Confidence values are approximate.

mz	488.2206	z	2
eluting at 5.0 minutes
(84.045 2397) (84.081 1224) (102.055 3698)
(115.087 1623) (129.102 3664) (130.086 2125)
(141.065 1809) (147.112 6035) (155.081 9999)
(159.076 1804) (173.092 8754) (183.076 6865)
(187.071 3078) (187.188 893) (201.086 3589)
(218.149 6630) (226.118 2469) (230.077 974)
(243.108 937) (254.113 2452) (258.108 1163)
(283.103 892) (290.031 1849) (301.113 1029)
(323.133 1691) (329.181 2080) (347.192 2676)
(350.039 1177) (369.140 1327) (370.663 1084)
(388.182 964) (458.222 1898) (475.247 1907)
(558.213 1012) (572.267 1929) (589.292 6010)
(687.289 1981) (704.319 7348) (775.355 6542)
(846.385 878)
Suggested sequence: EAADNQEAK [99%]
Modifications: none; Chemical formula: C38H62N12O18; Calculated monoisotopic mass: 974.4305 Da; Intensity explained: 79%; Bonds covered: 8 of 8; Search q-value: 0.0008; Species: Mus musculus; Precursor neutral mass: 974.427 Da
Peak labels: 84.045 imm(E-H2O) | 84.081 imm(K-NH3) | 102.055 a1+ | 129.102 y1-H2O+ | 130.086 y1-NH3+ | 147.112 y1+ | 159.076 internal AD-CO | 173.092 a2+ | 183.076 b2-H2O+ | 187.071 internal AD | 201.086 b2+ | 218.149 y2+ | 230.077 internal DN | 243.108 internal NQ | 254.113 b3-H2O+ | 258.108 internal QE | 301.113 internal ADN | 329.181 y3-H2O+ | 347.192 y3+ | 369.140 b4-H2O+ | 388.182 y7++ | 458.222 y4-NH3+ | 475.247 y4+ | 572.267 y5-NH3+ | 589.292 y5+ | 687.289 y6-NH3+ | 704.319 y6+ | 775.355 y7+ | 846.385 y8+

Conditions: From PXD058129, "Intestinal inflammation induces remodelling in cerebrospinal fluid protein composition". Sample origin: Mus musculus. Digestion of the proteins employed trypsin. What were the spectra measured on? Q Exactive.